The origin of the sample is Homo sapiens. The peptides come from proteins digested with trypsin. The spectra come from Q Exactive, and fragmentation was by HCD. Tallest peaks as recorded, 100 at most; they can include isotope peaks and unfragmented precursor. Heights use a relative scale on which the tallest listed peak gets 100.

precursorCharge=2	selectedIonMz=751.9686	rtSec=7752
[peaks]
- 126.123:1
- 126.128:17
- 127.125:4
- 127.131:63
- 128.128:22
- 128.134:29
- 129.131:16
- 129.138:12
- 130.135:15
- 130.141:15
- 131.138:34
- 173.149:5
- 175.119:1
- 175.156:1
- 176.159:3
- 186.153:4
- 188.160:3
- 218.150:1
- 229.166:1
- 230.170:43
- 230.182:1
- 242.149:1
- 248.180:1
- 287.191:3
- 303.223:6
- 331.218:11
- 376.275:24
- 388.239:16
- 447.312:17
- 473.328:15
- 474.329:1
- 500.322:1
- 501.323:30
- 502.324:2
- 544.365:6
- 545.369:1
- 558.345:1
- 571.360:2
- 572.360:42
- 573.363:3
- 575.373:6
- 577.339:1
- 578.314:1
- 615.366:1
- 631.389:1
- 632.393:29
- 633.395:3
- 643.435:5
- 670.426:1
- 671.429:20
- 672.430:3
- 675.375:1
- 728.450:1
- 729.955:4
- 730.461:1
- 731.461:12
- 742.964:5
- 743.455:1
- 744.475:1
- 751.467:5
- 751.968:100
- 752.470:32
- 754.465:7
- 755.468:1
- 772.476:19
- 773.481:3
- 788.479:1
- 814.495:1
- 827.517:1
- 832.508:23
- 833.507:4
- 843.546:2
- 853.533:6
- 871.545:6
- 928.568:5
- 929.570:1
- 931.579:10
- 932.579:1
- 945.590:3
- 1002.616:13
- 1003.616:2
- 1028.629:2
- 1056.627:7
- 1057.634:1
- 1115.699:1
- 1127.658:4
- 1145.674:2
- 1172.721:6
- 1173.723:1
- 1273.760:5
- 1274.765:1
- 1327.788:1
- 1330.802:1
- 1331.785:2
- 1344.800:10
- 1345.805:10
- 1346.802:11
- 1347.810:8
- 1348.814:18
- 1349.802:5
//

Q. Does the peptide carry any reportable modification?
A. Yes, this peptide carries a TMT 6/10/11-plex tag on the N-terminus and a TMT 6/10/11-plex tag on K11.

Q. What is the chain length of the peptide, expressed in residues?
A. Number of residues: 11.

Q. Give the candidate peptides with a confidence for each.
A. [+229.1629]-TGLAVTVGQAK[+229.1629]
Match confidence: near certain, 99%

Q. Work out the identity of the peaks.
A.
  376.275 y1 +K[+229.1629]
  447.312 y2 +A
  575.373 y3 +Q
  632.393 y4 +G
  731.461 y5 +V
  832.508 y6 +T
  931.579 y7 +V
  1002.616 y8 +A
  1115.699 y9 +L
  1172.721 y10 +G
  331.218 b1 +[+229.1629]-T
  388.239 b2 +G
  501.323 b3 +L
  572.360 b4 +A
  671.429 b5 +V
  772.476 b6 +T
  871.545 b7 +V
  928.568 b8 +G
  1056.627 b9 +Q
  1127.658 b10 +A
  615.366 y4-NH3
  814.495 y6-H2O
  754.465 b6-H2O
  853.533 b7-H2O
  303.223 a1
  473.328 a3
  544.365 a4
  643.435 a5
  843.546 a7
  1028.629 a9
  742.964 parent-H2O++
  743.455 parent-NH3++
  751.968 parent++
  242.149 int. GLA
  230.170 cleaved tag
  126.123 reporter ion
  126.128 reporter ion
  127.125 reporter ion
  127.131 reporter ion
  128.128 reporter ion
  128.134 reporter ion
  129.131 reporter ion
  129.138 reporter ion
  130.135 reporter ion
  130.141 reporter ion
  131.138 reporter ion
  474.329 a3 iso1
  502.324 b3 iso1
  545.369 a4 iso1
  573.363 b4 iso1
  633.395 y4 iso1
  672.430 b5 iso1
  752.470 parent++ iso1
  755.468 b6-H2O iso1
  773.481 b6 iso1
  833.507 y6 iso1
  929.570 b8 iso1
  932.579 y7 iso1
  1003.616 y8 iso1
  1057.634 b9 iso1
  1173.723 y10 iso1

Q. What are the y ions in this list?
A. y1, y2, y3, y4, y5, y6, y7, y8, y9 and y10.

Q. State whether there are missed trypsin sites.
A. The peptide contains none.